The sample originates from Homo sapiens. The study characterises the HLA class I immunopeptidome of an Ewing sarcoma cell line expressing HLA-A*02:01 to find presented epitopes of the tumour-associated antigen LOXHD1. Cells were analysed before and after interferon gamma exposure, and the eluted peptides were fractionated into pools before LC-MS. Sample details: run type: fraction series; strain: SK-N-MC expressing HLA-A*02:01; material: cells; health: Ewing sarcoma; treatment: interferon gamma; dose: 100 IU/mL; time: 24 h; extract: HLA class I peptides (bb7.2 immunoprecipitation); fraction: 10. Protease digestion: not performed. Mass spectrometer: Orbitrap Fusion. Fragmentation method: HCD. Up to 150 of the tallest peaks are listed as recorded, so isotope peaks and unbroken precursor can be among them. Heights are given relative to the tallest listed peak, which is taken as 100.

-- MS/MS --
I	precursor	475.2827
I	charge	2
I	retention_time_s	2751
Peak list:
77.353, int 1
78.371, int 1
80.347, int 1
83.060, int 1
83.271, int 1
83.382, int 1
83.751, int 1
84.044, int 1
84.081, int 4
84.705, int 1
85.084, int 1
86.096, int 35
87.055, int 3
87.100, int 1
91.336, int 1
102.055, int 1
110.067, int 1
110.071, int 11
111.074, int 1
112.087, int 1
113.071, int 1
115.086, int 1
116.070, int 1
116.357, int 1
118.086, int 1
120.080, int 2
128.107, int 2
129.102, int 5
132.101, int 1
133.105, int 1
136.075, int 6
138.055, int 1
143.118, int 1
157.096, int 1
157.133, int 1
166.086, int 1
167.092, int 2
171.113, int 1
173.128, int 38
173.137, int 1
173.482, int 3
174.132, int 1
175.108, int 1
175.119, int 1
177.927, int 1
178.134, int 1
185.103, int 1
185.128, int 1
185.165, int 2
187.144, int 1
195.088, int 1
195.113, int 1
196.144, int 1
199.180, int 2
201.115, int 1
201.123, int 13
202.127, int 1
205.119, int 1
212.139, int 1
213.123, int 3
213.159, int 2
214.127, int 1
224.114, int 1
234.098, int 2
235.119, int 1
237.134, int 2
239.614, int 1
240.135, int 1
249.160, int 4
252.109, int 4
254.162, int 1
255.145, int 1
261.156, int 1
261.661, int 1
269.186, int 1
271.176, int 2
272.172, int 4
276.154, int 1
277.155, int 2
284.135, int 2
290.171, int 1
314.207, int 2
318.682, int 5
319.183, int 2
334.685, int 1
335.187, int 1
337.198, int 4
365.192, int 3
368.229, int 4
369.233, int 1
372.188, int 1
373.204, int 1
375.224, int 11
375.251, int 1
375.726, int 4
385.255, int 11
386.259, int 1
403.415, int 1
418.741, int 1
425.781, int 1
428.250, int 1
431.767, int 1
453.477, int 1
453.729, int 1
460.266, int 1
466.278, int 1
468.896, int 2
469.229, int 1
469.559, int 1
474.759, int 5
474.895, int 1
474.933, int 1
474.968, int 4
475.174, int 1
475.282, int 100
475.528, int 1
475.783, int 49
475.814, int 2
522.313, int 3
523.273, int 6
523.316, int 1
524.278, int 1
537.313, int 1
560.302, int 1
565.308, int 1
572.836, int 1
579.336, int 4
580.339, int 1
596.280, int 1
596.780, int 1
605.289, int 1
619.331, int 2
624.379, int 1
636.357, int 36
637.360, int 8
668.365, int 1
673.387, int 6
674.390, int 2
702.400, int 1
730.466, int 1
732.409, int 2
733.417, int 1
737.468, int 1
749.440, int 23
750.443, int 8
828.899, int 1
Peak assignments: y1 132.101, y3 385.255, y4 522.313, y4^2 261.661, y5 579.336, y5^2 290.171, y6 636.357, y6^2 318.682, y7 749.440, y7^2 375.224, y8^2 431.767, b2 201.123, b3 314.207, b5 428.250, b6 565.308, y2-NH3 271.176, y3-NH3 368.229, y6-NH3 619.331, y7-NH3 732.409, a2 173.128, a6 537.313, p-H2O^2 466.278, p^2 475.282, internal LG-CO 143.118, internal GH-CO 167.092, internal LG 171.113, internal GH 195.088, internal HP 235.119, internal GGH 252.109, internal PR 254.162, internal LGGH 365.192, imm. L/I 86.096, imm. H 110.071, imm. R-NH3 112.087, imm. L/I iso1 87.100, imm. H iso1 111.074, a2 iso1 174.132, b2 iso1 202.127, y6^2 iso1 319.183, y3-NH3 iso1 369.233, y7^2 iso1 375.726, y3 iso1 386.259, p^2 iso1 475.783, y4 iso1 523.316, y5 iso1 580.339, y6 iso1 637.360, y7-NH3 iso1 733.417, y7 iso1 750.443
Match: SLLGGHPRL [0.99]
Mass error: +0.4 ppm; Share of listed intensity explained: 75%; Protein match: Probable JmjC domain-containing histone demethylation protein 2C (JMJD1C, Q15652); Taxon: Homo sapiens; Measured neutral mass: 948.551 Da; Residues whose order the peaks leave open: P7-R8